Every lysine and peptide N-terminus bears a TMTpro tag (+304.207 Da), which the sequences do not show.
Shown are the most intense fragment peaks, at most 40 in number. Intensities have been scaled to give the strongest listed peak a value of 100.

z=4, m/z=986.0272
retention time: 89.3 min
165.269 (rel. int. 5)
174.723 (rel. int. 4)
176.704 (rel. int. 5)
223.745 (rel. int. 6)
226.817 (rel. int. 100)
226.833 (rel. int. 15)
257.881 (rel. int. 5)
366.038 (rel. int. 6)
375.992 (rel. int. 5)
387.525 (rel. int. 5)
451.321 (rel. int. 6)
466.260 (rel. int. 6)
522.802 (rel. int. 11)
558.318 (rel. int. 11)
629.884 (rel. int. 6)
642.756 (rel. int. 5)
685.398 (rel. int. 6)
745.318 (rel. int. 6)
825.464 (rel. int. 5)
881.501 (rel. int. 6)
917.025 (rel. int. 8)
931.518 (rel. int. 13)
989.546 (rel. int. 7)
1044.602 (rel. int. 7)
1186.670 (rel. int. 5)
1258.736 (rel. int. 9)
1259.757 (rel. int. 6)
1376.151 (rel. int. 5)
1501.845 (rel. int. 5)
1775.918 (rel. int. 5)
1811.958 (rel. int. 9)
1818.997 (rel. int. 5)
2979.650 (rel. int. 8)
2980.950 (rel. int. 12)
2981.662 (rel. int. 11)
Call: VNNIGEIAAAGADM(+15.99)FVAGSAIFDQPDYKK (confidence 90%)
PTMs: oxidation on M14 | Formula: C158[13C]21H281N37[15N]6O53S | Measured neutral mass: 3940.080 Da | Order not fixed by the main ion series: V1-E6, A10-S19, I21-F22, D23-Q24, P25-K28
Annotated peaks: b6 (931.52), y10++ (917.03), b7 (1044.60), y9++ (881.50), y5++ (629.88), y1 (451.32), y6-NH3++ (685.40), b9 (1186.67), y7 (1501.85)

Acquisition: The protease used was trypsin. Mass spectrometer: Orbitrap Fusion Lumos.